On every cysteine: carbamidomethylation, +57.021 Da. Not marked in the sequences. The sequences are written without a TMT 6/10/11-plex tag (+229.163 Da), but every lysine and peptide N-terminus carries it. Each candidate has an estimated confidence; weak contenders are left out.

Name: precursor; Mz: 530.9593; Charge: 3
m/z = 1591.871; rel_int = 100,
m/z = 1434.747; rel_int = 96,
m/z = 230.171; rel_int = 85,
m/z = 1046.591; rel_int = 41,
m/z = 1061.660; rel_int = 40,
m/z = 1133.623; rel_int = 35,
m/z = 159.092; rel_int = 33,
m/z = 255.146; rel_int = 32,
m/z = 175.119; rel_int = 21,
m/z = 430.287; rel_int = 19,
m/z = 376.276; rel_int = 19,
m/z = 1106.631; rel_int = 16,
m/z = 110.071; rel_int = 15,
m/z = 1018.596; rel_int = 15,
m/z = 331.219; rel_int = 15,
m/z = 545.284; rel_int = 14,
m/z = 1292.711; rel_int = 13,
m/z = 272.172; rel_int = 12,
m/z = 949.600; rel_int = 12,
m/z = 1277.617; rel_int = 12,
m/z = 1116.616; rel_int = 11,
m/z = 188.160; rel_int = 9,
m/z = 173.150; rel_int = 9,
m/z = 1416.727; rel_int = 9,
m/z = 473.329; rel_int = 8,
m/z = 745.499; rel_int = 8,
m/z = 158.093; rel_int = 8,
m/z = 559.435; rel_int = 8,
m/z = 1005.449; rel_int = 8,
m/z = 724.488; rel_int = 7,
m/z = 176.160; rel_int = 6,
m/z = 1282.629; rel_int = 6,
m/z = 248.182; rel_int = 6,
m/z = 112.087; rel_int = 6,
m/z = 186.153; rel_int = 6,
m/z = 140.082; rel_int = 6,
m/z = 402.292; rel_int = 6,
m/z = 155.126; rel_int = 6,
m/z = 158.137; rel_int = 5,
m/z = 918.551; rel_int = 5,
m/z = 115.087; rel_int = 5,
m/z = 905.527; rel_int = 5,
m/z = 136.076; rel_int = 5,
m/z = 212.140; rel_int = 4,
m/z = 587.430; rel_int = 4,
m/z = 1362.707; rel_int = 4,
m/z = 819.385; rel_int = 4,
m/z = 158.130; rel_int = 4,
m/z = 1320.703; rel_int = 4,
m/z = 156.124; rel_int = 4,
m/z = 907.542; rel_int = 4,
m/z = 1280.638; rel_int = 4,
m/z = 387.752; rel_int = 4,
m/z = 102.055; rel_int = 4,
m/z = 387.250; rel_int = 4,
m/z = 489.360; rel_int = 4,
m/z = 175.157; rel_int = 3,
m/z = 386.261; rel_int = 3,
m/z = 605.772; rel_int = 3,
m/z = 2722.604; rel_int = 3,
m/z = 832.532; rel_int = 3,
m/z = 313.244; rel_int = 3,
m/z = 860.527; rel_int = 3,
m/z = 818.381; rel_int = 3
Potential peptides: {"KGESGQ[Deamidated]SWPR": 0.98}
PTMs: deamidation on Q6; Theoretical neutral mass: 1589.8568 Da; Cleavages seen: 7 of 9; From protein: Prostaglandin E synthase 3 (PTGES3, Q15185); Protein positions: 79-88
Marked peaks: tag ion (230.171) | b6 (1046.591) | b7 (1133.623) | imm. W (159.092) | y2-NH3 (255.146) | y1 (175.119) | a6 (1018.596) | y4 (545.284) | y2 (272.172) | a3 (745.499) | y1-NH3 (158.093) | a1 (559.435) | imm. R-NH3 (112.087) | b1 (587.430) | b3++ isotope (387.752) | imm. E (102.055) | b3++ (387.250) | a4 (832.532) | b4 (860.527) | y7 (818.381)

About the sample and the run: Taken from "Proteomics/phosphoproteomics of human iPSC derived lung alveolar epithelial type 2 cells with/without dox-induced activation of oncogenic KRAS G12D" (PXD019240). Sample source (organism): Homo sapiens. Conditions of this sample: strain: iPSC line with NKX2-1 GFP and SFTPC tdTomato reporters; material: iPSC-derived alveolar epithelial type 2 cells; genotype: doxycycline-inducible KRAS G12D in AAVS1; extract: whole proteome; tmt mix: doxycycline vs vehicle. The sample was digested using trypsin. Instrument of acquisition: Q Exactive HF-X. The software merged each recognised isotope cluster into one peak at charge 1.